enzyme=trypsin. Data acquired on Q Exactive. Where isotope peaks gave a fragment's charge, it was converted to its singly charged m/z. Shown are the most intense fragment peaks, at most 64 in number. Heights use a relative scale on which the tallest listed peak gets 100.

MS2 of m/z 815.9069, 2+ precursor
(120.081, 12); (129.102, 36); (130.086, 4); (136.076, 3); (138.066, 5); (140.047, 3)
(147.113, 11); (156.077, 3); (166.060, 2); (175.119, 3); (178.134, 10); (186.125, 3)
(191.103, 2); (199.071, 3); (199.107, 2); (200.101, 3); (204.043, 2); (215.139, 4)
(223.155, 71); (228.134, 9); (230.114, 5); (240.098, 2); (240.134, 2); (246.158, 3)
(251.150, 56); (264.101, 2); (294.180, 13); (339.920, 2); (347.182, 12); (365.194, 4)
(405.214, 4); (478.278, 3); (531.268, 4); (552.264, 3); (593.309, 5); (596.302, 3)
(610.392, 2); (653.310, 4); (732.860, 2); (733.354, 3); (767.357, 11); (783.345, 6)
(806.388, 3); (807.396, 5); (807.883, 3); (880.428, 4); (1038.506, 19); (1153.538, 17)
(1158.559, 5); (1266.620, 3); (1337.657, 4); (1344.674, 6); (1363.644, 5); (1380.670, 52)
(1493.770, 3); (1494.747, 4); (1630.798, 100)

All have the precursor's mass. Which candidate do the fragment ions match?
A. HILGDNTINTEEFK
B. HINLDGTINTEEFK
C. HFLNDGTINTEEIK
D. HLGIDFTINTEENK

B - HINLDGTINTEEFK. Matched b and y ions: 10 for A, 16 for B, 2 for C and 4 for D.

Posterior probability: 0.99
Peak identities:
mz,ion
120.081,imm F
129.102,y1-H2O
130.086,y1-NH3
147.113,y1
215.139,internal TI
223.155,a2
228.134,internal IN
251.150,b2
294.180,y2
347.182,b3-H2O
365.194,b3
405.214,y3-H2O
478.278,b4
531.268,b10-H2O²⁺
552.264,y4
593.309,b5
653.310,y5
733.354,b7-H2O
767.357,y6
807.396,p-NH3²⁺
880.428,y7
1038.506,y9
1153.538,y10
1266.620,y11
1337.657,b12
1363.644,y12-NH3
1380.670,y12
1493.770,y13
1630.798,p